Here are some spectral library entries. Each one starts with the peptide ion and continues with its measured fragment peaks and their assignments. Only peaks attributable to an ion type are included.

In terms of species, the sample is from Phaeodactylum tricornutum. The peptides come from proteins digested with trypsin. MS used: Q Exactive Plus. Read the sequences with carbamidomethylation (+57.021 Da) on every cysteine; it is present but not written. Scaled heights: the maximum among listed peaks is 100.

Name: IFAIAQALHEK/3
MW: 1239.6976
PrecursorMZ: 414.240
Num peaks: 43
86.097 100 imm(L/I)
101.071 4 imm(Q)
110.071 7 imm(H)
120.081 49 imm(F)
129.102 3 y1-18
130.086 2 y1-17
147.112 2 y1
157.133 32 int. AI-28
185.128 12 int. AI
191.117 11 int. FA-28
200.102 4 int. AQ
219.112 11 int. FA
233.164 18 a2
239.113 1 int. HE-28
249.098 1 int. HE-18
251.150 2 int. LH
256.165 2 int. AIA
258.144 3 y2-18
261.159 6 b2
267.108 6 int. HE
271.139 3 int. AQA
276.154 3 y2
313.186 2 int. IAQ
322.186 3 int. ALH
332.196 5 b3
354.193 2 y6-18^2
354.687 2 y6-17^2
380.191 1 int. LHE
384.222 2 int. AIAQ
395.203 1 y3-18
398.718 2 y7^2
403.232 1 int. FAIA
451.227 2 int. ALHE
455.260 2 y8^2
526.297 5 y4
597.334 10 y5
707.380 2 y6-18
708.366 5 y6-17
725.391 4 y6
778.417 1 y7-18
796.427 19 y7
909.512 3 y8
980.549 1 y9
Assignment confidence: 99%

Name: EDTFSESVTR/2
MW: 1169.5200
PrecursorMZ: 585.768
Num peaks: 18
84.045 39 imm(E-18)
88.040 9 imm(D)
102.055 31 a1
120.081 100 imm(F)
158.092 10 y1-17
175.119 47 y1
217.081 15 a2
227.065 15 b2-18
245.076 20 b2
259.139 9 y2-17
276.166 10 y2
328.114 14 b3-18
375.234 7 y3
462.268 33 y4
591.309 24 y5
678.339 79 y6
825.406 31 y7
926.458 15 y8
Assignment confidence: 99%

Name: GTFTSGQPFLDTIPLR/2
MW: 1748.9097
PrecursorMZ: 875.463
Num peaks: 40
159.076 4 b2
171.076 4 int. TS-18
175.118 13 y1
183.148 3 int. IP-28
186.087 3 int. GQ
189.086 5 int. TS
211.143 2 int. IP
217.133 2 int. PF-28
221.128 7 int. TF-28
231.112 5 int. TF-18
245.127 5 int. PF
249.122 9 int. TF
273.118 4 int. SGQ
288.133 14 b3-18
306.142 3 b3
358.211 2 int. PFL
368.228 6 y3-17
374.166 4 int. TSGQ
385.254 36 y3
389.180 5 b4-18
407.191 5 b4
473.239 5 int. PFLD
476.212 6 b5-18
498.338 5 y4
533.232 4 b6-18
536.313 3 y9^2
574.286 2 int. PFLDT
591.336 2 y10-18^2
599.386 22 y5
661.292 7 b7-18
714.412 13 y6
827.496 7 y7
974.567 4 y8
1071.617 100 y9
1182.653 4 y10-17
1199.677 4 y10
1239.672 3 y11-17
1256.698 19 y11
1343.728 16 y12
1444.773 6 y13
Assignment confidence: 99%

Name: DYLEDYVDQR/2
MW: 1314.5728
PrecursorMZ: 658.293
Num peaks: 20
101.071 15 imm(Q)
102.055 14 imm(E)
136.075 37 imm(Y)
158.092 8 y1-17
175.118 31 y1
215.138 16 int. LE-28
216.095 5 int. DQ-28
243.131 15 int. LE
244.091 5 int. DQ
251.101 100 a2
279.096 50 b2
286.147 6 y2-17
303.176 64 y2
392.180 9 b3
418.202 8 y3
517.269 8 y4
680.334 26 y5
795.356 32 y6
924.402 36 y7
1037.488 17 y8
Assignment confidence: 99%

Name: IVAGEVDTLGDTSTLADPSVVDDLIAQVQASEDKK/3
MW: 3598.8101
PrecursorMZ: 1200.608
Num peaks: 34
258.107 40 int. AGE
275.206 15 y2
284.195 10 b3
300.155 16 int. LAD
313.187 9 int. IAQ
357.175 34 int. VAGE
442.262 11 a5
470.259 30 b5
498.254 10 int. PSVVD
501.264 46 y4-18
606.308 12 y5
613.283 33 int. PSVVDD
677.343 15 y6
767.396 14 b8-18
785.394 12 b8
788.371 13 y7-17
805.396 27 y7
898.487 13 b9
904.463 45 y8
962.492 9 y18-18^2
971.514 57 y18^2
1015.505 12 y9-17
1032.527 17 y9
1103.570 91 y10
1171.601 12 b12
1216.650 40 y11
1265.642 10 y24^2
1329.713 10 y12
1351.668 16 y26^2
1444.757 12 y13
1559.779 43 y14
1658.839 38 b17
1942.012 100 y18
2128.054 11 y20
Assignment confidence: 99%